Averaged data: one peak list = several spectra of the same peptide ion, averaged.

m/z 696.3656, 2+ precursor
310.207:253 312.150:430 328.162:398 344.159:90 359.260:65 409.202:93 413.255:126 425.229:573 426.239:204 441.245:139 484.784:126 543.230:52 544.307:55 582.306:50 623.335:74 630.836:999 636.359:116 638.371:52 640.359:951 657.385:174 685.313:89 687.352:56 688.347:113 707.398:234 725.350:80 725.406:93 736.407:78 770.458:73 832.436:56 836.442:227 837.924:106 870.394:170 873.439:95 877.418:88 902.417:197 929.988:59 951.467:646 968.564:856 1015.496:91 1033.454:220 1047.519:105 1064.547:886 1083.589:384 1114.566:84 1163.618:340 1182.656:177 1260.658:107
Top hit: MPVLDEANYLVK, near certain
Formula: C63H102N14O19S
Matched intensity: 56%
Peak annotations: 310.207 [int(PVL)] | 328.162 [b3] | 359.260 [y3] | 413.255 [a4] | 425.229 [int(PVLD)] | 426.239 [int(PVLD) M+1] | 441.245 [b4] | 582.306 [y10++] | 630.836 [y11++] | 636.359 [y5] | 685.313 [b6] | 687.352 [p-H2O++] | 707.398 [y6] | 836.442 [y7] | 870.394 [b8] | 951.467 [y8] | 1033.454 [b9] | 1047.519 [y9-NH3] | 1064.547 [y9] | 1163.618 [y10] | 1260.658 [y11]

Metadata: Sample: Zea mays. Fragmentation = CID.